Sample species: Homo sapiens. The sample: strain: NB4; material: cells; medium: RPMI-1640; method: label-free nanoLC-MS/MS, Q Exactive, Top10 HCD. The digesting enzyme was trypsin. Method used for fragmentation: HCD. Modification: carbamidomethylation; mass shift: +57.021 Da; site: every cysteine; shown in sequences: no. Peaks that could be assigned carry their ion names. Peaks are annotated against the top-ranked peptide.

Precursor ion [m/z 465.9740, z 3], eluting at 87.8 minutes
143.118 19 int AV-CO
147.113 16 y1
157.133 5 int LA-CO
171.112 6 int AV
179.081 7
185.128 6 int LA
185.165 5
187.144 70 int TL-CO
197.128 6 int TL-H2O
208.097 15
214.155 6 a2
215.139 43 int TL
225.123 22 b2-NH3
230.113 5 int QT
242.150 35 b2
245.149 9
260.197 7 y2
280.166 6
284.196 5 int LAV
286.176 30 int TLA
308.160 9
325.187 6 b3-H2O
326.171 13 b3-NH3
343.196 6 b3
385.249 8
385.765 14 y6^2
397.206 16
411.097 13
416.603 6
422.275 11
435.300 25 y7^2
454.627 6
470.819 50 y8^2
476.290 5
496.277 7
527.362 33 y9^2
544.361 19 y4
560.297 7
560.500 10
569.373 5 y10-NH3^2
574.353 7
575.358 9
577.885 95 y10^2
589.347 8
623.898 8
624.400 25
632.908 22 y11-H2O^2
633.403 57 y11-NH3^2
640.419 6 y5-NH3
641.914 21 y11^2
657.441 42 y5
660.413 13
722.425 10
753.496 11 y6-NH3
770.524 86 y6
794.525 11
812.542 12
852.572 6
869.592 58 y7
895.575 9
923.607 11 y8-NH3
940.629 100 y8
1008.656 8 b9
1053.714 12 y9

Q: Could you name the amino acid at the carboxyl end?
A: K (lysine).

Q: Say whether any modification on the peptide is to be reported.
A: No, nothing to report.

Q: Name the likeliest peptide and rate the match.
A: {"LQTLAVLLRQLK": 0.99}

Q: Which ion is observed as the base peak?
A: The peak at m/z 940.629 belongs to y8, i.e. the last 8 residues (AVLLRQLK), charge 1+.

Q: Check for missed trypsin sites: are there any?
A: Missed sites: 1, after R9.

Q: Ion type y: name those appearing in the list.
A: y1, y2, y4, y5, y6, y7, y8, y9, y10 and y11.

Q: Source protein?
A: Helicase SRCAP (SRCAP, Q6ZRS2), residues 2045 to 2056.